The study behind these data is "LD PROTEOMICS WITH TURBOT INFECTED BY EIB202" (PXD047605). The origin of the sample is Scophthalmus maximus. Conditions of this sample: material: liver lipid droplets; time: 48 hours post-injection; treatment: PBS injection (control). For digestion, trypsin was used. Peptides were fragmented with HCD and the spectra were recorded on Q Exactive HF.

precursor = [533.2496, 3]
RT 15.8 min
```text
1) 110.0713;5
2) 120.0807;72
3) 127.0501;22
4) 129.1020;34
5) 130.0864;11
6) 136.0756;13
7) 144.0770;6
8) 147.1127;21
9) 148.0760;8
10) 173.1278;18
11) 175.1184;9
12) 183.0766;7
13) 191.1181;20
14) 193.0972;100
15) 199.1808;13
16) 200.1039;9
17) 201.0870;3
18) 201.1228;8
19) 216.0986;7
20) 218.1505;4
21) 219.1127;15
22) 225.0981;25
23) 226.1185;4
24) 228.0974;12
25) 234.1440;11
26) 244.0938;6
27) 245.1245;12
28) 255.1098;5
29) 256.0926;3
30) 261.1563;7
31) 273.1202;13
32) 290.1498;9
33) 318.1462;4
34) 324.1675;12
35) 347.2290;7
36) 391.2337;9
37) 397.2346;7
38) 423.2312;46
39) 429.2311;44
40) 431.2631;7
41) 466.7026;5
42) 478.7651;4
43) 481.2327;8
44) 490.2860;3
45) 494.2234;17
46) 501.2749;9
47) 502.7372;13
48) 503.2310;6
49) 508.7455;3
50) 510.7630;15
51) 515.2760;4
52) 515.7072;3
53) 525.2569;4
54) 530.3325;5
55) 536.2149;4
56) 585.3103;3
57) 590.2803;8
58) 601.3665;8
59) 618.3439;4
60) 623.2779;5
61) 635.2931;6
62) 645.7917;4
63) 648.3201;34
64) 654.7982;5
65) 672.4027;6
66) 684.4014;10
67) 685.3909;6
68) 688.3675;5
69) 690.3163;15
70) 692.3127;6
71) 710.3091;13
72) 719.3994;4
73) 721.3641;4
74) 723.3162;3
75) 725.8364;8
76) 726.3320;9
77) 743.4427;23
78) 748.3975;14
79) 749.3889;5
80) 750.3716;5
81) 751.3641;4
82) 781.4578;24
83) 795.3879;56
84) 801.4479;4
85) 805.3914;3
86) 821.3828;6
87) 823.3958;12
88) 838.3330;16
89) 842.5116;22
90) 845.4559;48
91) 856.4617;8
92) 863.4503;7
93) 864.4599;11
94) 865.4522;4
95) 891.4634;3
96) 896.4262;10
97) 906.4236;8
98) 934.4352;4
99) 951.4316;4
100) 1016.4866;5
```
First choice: FAAEYC[+57.0215]HTIEGTAK (high, 99%)
Chemical formula: C70H104N18O23S | Share of listed intensity explained: 23% | Cleavages seen: 9 of 13 | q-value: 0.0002 | Precursor neutral mass: 1596.727 Da | Order not shown by the fragments: C6-H7, I9-T12
Matched peaks:
120.0807,Imm-F
129.1020,y1-H2O
147.1127,y1
191.1181,a2
690.3163,y12^2+
219.1127,b2
136.0756,Imm-Y
130.0864,y1-NH3
726.3320,y13^2+ M+1
290.1498,b3
201.1228,y2-NH3
590.2803,y10^2+
725.8364,y13^2+
654.7982,y11^2+
110.0713,Imm-H
1016.4866,y9
218.1505,y2
618.3439,y6
645.7917,y11-H2O^2+
719.3994,y7
508.7455,y9^2+